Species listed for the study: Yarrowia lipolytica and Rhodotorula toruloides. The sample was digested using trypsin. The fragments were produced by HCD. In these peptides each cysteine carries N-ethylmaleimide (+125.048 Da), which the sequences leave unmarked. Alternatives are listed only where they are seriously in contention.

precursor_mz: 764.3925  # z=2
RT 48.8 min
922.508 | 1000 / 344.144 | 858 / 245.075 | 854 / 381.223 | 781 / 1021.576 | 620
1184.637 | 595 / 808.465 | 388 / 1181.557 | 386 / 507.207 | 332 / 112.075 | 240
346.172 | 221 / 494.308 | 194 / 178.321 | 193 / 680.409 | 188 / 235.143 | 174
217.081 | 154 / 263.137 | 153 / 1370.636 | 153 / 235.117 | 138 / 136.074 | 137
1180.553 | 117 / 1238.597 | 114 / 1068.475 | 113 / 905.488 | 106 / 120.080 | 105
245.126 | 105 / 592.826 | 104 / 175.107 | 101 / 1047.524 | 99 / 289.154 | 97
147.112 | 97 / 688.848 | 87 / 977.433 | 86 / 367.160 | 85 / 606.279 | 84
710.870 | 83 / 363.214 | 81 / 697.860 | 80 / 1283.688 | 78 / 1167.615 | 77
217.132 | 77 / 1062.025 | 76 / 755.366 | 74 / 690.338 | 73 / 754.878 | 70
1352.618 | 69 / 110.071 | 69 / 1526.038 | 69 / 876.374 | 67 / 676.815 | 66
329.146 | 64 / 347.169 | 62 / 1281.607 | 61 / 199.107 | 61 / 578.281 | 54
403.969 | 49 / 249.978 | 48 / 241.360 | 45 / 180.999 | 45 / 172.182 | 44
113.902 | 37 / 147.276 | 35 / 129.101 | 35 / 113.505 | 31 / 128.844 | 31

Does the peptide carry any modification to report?
No, none.

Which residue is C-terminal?
Lysine, written K.

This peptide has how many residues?
It has 14 residues.

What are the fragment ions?
110.071 = immonium H, 129.101 = y1-H2O, 136.074 = immonium Y, 147.112 = y1, 217.081 = a2, 235.117 = PH internal, 235.143 = VY-CO internal, 245.075 = b2, 263.137 = VY internal, 344.144 = b3, 363.214 = y3-H2O, 381.223 = y3, 494.308 = y4, 507.207 = b4, 578.281 = a5, 592.826 = y11 2+, 606.279 = b5, 680.409 = y6, 808.465 = y8, 905.488 = y9-NH3, 922.508 = y9, 1021.576 = y10, 1167.615 = y11-NH3, 1184.637 = y11

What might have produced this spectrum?
1. DEVYVNGASVLPHK (0.99)

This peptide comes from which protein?
mannose-1-phosphate guanylyltransferase (FGENESH: predicted gene_6.417, A0A061AYE4, Rhodotorula toruloides), residues 342 to 355.

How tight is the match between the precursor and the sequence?
m/z calculated: 764.3937. Resulting error: -1.6 ppm.